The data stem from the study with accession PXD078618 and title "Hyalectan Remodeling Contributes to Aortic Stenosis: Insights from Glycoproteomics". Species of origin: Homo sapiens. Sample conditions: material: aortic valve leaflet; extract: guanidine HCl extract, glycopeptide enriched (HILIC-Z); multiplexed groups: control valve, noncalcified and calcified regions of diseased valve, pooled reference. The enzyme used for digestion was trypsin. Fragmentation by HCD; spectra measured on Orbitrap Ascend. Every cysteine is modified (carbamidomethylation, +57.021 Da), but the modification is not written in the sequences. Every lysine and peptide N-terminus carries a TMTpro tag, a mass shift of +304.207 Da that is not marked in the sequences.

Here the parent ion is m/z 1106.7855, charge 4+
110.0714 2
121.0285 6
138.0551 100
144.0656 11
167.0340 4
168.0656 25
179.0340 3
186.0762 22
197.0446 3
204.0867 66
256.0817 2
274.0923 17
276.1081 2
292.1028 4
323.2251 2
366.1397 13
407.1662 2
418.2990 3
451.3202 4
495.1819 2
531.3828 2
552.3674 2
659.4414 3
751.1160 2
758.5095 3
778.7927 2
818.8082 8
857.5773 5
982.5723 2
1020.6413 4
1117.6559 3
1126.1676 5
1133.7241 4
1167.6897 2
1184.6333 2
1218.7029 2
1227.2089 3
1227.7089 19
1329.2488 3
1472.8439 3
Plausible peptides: no peptide assigned